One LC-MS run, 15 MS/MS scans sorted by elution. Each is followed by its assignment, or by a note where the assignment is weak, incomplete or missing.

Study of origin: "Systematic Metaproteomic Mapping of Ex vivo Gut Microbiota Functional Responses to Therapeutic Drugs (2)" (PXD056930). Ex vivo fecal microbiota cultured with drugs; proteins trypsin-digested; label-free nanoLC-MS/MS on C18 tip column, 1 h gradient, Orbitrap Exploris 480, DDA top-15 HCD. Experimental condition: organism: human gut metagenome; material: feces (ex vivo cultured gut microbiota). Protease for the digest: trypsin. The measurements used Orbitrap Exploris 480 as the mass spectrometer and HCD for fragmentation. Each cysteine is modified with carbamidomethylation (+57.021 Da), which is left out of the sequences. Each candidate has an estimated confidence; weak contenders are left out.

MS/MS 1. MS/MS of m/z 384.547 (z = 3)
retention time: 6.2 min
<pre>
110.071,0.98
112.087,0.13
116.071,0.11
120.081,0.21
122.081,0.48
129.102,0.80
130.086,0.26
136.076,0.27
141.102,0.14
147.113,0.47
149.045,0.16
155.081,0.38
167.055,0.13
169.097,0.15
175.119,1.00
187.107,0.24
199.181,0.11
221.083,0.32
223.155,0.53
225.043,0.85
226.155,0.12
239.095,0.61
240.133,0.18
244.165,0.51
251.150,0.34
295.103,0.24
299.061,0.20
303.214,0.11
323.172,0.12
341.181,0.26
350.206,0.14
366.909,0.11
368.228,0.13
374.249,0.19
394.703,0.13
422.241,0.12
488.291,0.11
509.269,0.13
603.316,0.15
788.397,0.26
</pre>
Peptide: HIIGQDNAKR
Reliability: 0.99
Other contenders: none found
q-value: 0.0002
Matched peaks: 110.071 = imm(H), 112.087 = imm(R-NH3), 175.119 = y1, 223.155 = a2, 251.150 = b2, 303.214 = y2, 374.249 = y3, 394.703 = y7^2, 488.291 = y4, 603.316 = y5, 788.397 = y7

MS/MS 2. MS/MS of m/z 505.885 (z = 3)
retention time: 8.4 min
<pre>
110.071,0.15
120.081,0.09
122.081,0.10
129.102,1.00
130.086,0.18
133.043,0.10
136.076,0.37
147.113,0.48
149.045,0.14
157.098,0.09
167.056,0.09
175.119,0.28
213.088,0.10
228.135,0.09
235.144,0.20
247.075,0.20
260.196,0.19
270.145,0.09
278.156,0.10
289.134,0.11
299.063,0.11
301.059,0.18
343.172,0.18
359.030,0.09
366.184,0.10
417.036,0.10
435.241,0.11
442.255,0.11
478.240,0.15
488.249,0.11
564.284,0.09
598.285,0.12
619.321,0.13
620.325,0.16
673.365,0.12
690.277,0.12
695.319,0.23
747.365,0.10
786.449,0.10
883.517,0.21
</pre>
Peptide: KQTDCGMMECKK
Reliability: 0.90
Other contenders: none found
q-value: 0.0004
Matched peaks: 120.081 = b2-H2O^2, 129.102 = y1-H2O, 130.086 = y1-NH3, 133.043 = imm(C(cam)), 147.113 = y1, 435.241 = y3, 564.284 = y4, 690.277 = b6, 695.319 = y5

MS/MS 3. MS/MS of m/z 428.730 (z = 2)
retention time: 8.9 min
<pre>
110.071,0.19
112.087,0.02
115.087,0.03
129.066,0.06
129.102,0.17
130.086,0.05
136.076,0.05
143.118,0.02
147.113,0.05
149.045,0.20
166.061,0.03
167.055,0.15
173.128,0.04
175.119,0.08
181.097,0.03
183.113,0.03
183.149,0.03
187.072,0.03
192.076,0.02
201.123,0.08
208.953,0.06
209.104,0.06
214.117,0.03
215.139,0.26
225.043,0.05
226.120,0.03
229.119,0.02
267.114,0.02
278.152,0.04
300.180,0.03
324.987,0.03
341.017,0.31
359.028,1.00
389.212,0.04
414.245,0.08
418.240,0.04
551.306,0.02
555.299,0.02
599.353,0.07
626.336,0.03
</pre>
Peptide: AGEPLNAGK
Reliability: 0.90
Other contenders: none found
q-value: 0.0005
Matched peaks: 129.066 = b2, 129.102 = y1-H2O, 130.086 = y1-NH3, 147.113 = y1, 300.180 = y6^2, 389.212 = y4, 599.353 = y6

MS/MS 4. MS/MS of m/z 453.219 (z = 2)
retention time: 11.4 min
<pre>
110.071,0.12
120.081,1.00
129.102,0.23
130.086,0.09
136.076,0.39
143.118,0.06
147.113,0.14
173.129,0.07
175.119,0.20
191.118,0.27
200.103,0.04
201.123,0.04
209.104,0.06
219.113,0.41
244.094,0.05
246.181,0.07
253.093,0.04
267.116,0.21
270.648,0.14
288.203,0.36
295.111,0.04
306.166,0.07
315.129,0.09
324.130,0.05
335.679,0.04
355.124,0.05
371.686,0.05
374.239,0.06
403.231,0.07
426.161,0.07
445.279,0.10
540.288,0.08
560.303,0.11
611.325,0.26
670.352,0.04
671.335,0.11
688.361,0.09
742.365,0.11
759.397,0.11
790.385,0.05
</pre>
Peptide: YMAHDIR
Reliability: 0.99
Other contenders: none found
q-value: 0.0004
Matched peaks: 110.071 = imm(H), 136.076 = imm(Y), 175.119 = y1, 267.116 = a2, 270.648 = y4^2, 288.203 = y2, 295.111 = b2, 306.166 = y5^2, 324.130 = int AHD, 371.686 = y6^2, 403.231 = y3, 540.288 = y4, 611.325 = y5, 742.365 = y6
Likely also present: FAQDAGAVK (2+), giving 147.113 = y1, 219.113 = b2, 246.181 = y2, 374.239 = y4, 445.279 = y5, 560.303 = y6, 688.361 = y7, 759.397 = y8

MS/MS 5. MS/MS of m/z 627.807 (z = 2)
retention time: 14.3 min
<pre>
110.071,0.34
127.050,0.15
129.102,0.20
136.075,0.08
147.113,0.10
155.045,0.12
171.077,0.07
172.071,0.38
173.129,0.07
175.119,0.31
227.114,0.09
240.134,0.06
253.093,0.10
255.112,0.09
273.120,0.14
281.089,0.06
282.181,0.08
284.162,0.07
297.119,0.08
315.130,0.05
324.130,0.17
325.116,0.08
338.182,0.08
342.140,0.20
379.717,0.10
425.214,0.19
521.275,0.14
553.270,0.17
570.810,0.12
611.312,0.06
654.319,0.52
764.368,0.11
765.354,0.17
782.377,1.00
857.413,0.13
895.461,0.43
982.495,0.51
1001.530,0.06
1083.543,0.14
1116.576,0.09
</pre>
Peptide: GNTSIQTQSYR
Reliability: 0.99
Other contenders: none found
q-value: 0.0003
Matched peaks: 136.075 = imm(Y), 155.045 = b2-NH3, 172.071 = b2, 175.119 = y1, 255.112 = b3-H2O, 273.120 = b3, 338.182 = y2, 342.140 = b4-H2O, 425.214 = y3, 553.270 = y4, 654.319 = y5, 764.368 = y6-H2O, 765.354 = y6-NH3, 782.377 = y6, 895.461 = y7, 982.495 = y8, 1083.543 = y9

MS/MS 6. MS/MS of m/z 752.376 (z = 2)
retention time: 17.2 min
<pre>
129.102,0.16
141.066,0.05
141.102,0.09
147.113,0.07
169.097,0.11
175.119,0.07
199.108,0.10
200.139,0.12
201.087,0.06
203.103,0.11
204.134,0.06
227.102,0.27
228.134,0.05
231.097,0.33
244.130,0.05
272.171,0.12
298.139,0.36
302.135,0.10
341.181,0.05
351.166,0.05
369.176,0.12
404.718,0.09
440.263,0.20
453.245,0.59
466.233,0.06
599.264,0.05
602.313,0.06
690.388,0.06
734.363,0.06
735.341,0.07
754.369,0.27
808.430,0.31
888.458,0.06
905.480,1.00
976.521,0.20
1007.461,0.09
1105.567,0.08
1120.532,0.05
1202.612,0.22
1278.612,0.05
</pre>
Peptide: TEAPEAPPAAEPAPR
Reliability: 0.99
Other contenders: none found
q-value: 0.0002
Matched peaks: 141.102 = int AP-CO, 169.097 = int AP, 175.119 = y1, 199.108 = int PE-CO, 201.087 = int EA, 203.103 = a2, 227.102 = int PE, 231.097 = b2, 272.171 = y2, 298.139 = int EAP, 302.135 = b3, 369.176 = int APEA, 404.718 = y8^2, 440.263 = y4, 453.245 = y9^2, 466.233 = int PPAAE, 599.264 = b6, 808.430 = y8, 888.458 = y9-NH3, 905.480 = y9, 976.521 = y10, 1105.567 = y11, 1202.612 = y12

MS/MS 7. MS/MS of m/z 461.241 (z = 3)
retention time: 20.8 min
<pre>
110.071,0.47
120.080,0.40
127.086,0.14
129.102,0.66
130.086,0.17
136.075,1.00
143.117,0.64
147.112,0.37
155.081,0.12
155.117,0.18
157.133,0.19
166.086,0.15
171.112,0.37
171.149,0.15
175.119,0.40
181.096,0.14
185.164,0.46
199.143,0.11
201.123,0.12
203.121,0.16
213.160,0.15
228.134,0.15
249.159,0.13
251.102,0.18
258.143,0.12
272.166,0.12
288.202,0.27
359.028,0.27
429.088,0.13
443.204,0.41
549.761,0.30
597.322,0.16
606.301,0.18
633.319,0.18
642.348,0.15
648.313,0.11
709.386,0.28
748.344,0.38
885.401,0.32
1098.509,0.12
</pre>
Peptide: VALGGVHDESEIR
Reliability: 0.99
Other contenders: none found
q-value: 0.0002
Matched peaks: 110.071 = imm(H), 143.117 = a2, 171.112 = b2, 175.119 = y1, 228.134 = int LGG, 288.202 = y2, 443.204 = y7^2, 549.761 = y10^2, 606.301 = y11^2, 633.319 = y5, 748.344 = y6, 885.401 = y7, 1098.509 = y10

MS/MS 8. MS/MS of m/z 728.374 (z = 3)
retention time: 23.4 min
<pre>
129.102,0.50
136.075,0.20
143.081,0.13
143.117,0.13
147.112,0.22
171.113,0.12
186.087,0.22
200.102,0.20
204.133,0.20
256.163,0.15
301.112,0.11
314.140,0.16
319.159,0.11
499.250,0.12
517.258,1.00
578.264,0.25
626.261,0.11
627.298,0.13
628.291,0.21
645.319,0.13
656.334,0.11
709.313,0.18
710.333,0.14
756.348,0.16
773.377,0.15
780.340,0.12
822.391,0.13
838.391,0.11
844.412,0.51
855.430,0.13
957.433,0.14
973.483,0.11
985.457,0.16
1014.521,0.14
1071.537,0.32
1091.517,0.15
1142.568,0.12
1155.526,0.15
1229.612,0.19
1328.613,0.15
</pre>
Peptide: AAISAQNAQVSAGGIAQQPTDGK
Reliability: 0.99
Other contenders: none found
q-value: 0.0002
Matched peaks: 129.102 = y1-H2O, 143.081 = b2, 143.117 = int GI-CO, 147.112 = y1, 171.113 = int GI, 186.087 = int NA, 200.102 = int AQ, 204.133 = y2, 256.163 = b3, 319.159 = y3, 499.250 = y5-H2O, 517.258 = y5, 627.298 = y6-H2O, 628.291 = y6-NH3, 645.319 = y6, 656.334 = b7, 756.348 = y7-NH3, 773.377 = y7, 838.391 = b9-NH3, 844.412 = y8, 855.430 = b9, 1014.521 = y10, 1071.537 = y11, 1142.568 = y12, 1229.612 = y13

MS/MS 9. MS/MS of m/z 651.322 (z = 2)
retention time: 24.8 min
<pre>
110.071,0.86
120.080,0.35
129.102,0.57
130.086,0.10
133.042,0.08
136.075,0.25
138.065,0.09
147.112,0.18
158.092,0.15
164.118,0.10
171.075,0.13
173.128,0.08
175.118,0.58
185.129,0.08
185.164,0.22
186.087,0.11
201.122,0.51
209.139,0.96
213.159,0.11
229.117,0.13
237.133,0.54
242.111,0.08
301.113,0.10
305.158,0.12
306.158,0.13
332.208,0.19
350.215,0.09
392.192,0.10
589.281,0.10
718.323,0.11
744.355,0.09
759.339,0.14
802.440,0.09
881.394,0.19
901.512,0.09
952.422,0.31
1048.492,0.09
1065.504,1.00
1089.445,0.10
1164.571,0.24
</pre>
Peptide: HVLAYENGGWR
Reliability: 0.99
Other contenders: none found
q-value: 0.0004
Matched peaks: 110.071 = imm(H), 136.075 = imm(Y), 158.092 = y1-NH3, 175.118 = y1, 185.129 = int LA, 185.164 = int VL-CO, 209.139 = a2, 213.159 = int VL, 237.133 = b2, 301.113 = int ENG, 332.208 = b3-H2O, 350.215 = b3, 589.281 = y5, 718.323 = y6, 881.394 = y7, 952.422 = y8, 1065.504 = y9, 1164.571 = y10

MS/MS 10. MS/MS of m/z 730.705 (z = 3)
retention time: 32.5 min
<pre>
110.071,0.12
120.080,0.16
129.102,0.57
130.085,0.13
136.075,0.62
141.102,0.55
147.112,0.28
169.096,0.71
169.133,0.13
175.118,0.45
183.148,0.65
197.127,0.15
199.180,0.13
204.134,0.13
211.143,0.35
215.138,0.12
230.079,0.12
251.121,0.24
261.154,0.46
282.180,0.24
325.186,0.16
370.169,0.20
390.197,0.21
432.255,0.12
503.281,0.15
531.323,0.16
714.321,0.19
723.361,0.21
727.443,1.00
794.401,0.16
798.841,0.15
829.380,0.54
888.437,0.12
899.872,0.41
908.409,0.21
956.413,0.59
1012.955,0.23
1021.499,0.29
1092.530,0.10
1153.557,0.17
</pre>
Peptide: TAYEHGAVPLNYM[Oxidation]PVVGVTR
Reliability: 0.90
Other contenders: none found
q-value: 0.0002
Matched peaks: 110.071 = imm(H), 136.075 = imm(Y), 175.118 = y1, 325.186 = int PLN, 432.255 = y4, 531.323 = y5, 727.443 = y7, 829.380 = b8, 1021.499 = b10-H2O, 1153.557 = b11

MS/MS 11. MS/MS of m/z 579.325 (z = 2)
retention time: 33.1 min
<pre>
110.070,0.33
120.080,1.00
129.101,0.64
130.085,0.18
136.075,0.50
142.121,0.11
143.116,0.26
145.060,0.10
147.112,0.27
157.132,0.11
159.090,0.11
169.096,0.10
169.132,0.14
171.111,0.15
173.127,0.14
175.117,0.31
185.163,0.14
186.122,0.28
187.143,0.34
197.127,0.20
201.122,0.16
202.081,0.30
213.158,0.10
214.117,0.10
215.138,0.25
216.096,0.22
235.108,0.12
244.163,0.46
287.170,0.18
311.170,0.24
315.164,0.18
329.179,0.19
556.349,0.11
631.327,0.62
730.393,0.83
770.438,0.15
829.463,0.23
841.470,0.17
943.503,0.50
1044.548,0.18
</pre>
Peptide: ITNVVGNVWR
Reliability: 0.99
Other contenders: none found
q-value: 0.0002
Matched peaks: 159.090 = imm(W), 175.117 = y1, 187.143 = a2, 197.127 = b2-H2O, 215.138 = b2, 311.170 = b3-H2O, 329.179 = b3, 631.327 = y5, 730.393 = y6, 829.463 = y7, 943.503 = y8, 1044.548 = y9
Likely also present: SGGLADVAGALPK (2+), giving 145.060 = b2, 147.112 = y1, 202.081 = b3, 244.163 = y2, 315.164 = b4, 770.438 = y8, 841.470 = y9

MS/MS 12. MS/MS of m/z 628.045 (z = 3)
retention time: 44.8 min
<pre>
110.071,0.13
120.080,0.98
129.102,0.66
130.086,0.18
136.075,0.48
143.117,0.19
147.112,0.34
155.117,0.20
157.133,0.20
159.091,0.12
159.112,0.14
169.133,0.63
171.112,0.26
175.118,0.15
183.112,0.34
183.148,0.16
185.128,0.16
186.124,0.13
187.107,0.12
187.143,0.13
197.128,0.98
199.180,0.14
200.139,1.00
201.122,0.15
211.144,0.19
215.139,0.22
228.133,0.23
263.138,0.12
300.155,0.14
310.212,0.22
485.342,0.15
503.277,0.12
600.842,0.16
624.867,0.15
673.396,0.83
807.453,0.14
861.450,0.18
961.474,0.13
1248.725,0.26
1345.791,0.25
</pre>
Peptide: NLPVLPPYFDLKPIKK
Reliability: 0.90
Other contenders: none found
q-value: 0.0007
Matched peaks: 120.080 = imm(F), 129.102 = y1-H2O, 130.086 = y1-NH3, 136.075 = imm(Y), 147.112 = y1, 169.133 = int PV-CO, 183.148 = int LP-CO, 197.128 = int PV, 200.139 = a2, 211.144 = int LP, 228.133 = b2, 310.212 = int LPV, 485.342 = y4, 624.867 = y10^2, 673.396 = y11^2, 1248.725 = y10, 1345.791 = y11

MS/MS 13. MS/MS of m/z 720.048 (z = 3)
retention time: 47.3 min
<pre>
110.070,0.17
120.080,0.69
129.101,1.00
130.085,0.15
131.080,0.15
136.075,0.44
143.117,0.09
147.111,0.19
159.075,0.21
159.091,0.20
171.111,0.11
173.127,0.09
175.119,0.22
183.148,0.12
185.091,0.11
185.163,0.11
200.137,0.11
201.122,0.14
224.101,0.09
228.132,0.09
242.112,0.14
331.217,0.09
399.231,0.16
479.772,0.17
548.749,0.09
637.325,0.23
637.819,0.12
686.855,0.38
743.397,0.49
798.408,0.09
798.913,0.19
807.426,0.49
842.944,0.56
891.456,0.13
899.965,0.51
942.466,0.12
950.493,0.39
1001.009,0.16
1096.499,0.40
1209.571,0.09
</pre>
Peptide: AAKQPDPIKLPGFDEFWAK
Reliability: 0.60
Other contenders: none found
Matched peaks: 120.080 = imm(F), 129.101 = y1-H2O, 130.085 = y1-NH3, 147.111 = y1, 159.091 = imm(W), 200.137 = y2-H2O, 201.122 = y2-NH3, 399.231 = b4, 548.749 = y9^2, 1096.499 = y9, 1209.571 = y10

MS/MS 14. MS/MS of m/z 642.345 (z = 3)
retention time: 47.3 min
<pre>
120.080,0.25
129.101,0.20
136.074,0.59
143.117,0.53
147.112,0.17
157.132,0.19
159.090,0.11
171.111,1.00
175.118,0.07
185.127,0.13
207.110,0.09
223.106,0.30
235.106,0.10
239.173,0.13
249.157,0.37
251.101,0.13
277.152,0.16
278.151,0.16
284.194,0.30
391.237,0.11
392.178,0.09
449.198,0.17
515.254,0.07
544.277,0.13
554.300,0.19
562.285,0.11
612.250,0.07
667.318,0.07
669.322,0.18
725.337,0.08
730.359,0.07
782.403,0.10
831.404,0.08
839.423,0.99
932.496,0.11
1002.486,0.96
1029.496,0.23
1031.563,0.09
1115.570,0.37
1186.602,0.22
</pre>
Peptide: IANWQAIVPTTWNASPR
Reliability: 0.90
Other contenders: none found
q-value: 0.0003
Matched peaks: 157.132 = a2, 159.090 = imm(W), 175.118 = y1, 185.127 = b2, 207.110 = y4-NH3^2, 515.254 = y9^2, 544.277 = y5, 667.318 = b6-NH3, 730.359 = y6, 831.404 = y7, 1029.496 = y9

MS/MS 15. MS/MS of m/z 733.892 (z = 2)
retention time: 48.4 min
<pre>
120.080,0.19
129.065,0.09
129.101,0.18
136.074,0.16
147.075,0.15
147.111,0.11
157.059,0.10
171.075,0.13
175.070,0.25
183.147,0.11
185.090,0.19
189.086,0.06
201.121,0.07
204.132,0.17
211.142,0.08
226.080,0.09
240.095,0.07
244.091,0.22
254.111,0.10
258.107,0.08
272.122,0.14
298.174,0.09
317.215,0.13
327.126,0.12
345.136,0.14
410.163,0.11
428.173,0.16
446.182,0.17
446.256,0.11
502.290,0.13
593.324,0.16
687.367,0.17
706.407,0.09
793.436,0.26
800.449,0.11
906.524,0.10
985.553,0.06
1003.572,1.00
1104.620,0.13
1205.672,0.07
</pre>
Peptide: SSSTTPLSLFELGK
Reliability: 0.99
Other contenders: none found
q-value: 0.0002
Matched peaks: 120.080 = imm(F), 129.101 = y1-H2O, 147.075 = a2, 147.111 = y1, 157.059 = b2-H2O, 171.075 = int ST-H2O, 175.070 = b2, 183.147 = int PL-CO, 189.086 = int ST, 201.121 = int LS, 204.132 = y2, 211.142 = int PL, 244.091 = b3-H2O, 298.174 = int PLS, 317.215 = y3, 345.136 = b4-H2O, 446.182 = b5-H2O, 446.256 = y4, 502.290 = y9^2, 593.324 = y5, 687.367 = int PLSLFE, 706.407 = y6, 793.436 = y7, 906.524 = y8, 985.553 = y9-H2O, 1003.572 = y9, 1104.620 = y10, 1205.672 = y11